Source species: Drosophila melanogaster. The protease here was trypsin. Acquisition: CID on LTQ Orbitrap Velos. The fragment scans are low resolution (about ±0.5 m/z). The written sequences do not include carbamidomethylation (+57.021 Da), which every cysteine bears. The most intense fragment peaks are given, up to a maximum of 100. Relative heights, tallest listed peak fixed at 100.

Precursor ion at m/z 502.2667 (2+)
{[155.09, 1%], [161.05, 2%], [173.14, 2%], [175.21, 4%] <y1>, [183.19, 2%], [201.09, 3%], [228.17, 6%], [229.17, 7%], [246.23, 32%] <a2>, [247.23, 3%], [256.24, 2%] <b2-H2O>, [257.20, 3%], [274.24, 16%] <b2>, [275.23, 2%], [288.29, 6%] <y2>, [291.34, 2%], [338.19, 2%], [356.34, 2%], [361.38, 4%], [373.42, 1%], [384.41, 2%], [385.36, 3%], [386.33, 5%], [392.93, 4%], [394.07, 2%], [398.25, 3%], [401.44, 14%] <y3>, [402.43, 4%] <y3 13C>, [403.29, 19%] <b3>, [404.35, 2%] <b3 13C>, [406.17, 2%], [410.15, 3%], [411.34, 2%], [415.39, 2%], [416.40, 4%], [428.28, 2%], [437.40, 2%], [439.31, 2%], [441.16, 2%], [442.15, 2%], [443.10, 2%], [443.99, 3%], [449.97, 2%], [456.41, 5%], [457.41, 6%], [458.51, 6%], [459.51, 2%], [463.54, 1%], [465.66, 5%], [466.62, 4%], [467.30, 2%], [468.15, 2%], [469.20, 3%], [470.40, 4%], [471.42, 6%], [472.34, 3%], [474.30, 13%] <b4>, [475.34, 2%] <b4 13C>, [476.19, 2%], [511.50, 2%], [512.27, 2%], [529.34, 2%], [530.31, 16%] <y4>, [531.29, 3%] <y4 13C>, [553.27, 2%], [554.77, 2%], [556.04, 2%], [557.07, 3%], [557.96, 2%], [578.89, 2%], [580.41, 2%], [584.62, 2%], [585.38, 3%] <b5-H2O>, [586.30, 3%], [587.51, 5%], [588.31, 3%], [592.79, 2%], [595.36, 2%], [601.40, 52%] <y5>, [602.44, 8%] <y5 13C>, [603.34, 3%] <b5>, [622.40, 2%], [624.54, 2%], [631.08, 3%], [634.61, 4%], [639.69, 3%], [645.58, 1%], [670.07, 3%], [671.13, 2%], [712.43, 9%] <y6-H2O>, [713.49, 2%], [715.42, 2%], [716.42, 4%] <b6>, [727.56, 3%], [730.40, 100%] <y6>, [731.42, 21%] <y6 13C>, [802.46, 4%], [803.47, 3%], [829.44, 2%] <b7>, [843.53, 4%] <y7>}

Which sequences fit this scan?
CLEAELLR 99%

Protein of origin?
Torsin-like protein (Torsin, O77277), residues 285 to 292 (not unique: other genes encoding it, 1).